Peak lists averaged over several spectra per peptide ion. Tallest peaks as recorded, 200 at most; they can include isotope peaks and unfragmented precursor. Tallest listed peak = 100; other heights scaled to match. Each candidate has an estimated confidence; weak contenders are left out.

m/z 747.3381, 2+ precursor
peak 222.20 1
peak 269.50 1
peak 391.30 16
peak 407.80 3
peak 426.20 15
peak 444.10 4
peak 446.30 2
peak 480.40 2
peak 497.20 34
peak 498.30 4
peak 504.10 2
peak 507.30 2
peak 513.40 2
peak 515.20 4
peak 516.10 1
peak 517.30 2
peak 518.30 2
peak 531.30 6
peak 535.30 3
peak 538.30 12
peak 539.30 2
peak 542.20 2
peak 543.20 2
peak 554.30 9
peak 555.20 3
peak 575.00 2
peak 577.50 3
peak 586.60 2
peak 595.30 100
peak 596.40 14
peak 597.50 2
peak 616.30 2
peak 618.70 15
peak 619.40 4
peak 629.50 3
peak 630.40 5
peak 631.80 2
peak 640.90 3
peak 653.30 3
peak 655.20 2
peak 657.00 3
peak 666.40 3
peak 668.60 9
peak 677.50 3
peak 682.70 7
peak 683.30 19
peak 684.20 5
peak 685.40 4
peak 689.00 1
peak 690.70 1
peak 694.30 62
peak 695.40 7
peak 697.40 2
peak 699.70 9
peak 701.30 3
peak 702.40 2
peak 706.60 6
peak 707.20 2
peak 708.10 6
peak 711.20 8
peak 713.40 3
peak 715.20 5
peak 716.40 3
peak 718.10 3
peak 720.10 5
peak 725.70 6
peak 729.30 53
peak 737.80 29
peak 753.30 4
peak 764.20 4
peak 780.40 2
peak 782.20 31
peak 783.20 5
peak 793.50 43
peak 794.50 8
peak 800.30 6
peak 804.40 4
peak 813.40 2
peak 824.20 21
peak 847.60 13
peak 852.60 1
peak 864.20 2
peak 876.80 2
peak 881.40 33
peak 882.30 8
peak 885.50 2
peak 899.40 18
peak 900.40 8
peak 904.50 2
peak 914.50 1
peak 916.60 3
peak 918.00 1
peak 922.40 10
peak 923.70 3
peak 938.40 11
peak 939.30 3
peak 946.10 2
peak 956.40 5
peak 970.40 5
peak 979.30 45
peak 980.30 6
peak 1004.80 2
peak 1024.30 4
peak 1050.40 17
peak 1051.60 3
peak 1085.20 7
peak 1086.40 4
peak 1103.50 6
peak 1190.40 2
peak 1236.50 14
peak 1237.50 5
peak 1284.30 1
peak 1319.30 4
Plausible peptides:
1. EQWAGEVVGM(+15.99)SER	almost certain
Explained intensity: 62%; Cleavages seen: 9 of 12; Protein match: Aspartate aminotransferase, mitochondrial (SPBC725.01, O94320); Location: 343-355; Protein's organism: Schizosaccharomyces pombe; Order not shown by the fragments: E1-Q2, S11-R13
Fragment matches:
mz,ion
391.30,y3+
538.30,y4+
595.30,y5+
694.30,y6+
793.50,y7+
922.40,y8+
979.30,y9+
1050.40,y10+
1236.50,y11+
618.70,y11++
444.10,b3+
515.20,b4+
701.30,b6+
800.30,b7+
899.40,b8+
956.40,b9+
1103.50,b10+
426.20,b3-H2O+
497.20,b4-H2O+
554.30,b5-H2O+
683.30,b6-H2O+
782.20,b7-H2O+
881.40,b8-H2O+
938.40,b9-H2O+
516.10,b4+ isotope
539.30,y4+ isotope
596.40,y5+ isotope
695.40,y6+ isotope
794.50,y7+ isotope
900.40,b8+ isotope
980.30,y9+ isotope
1051.60,y10+ isotope
1237.50,y11+ isotope

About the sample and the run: Source species: Schizosaccharomyces pombe. Acquired with CID fragmentation. Low-resolution MS/MS; allow 0.5 m/z on fragment masses.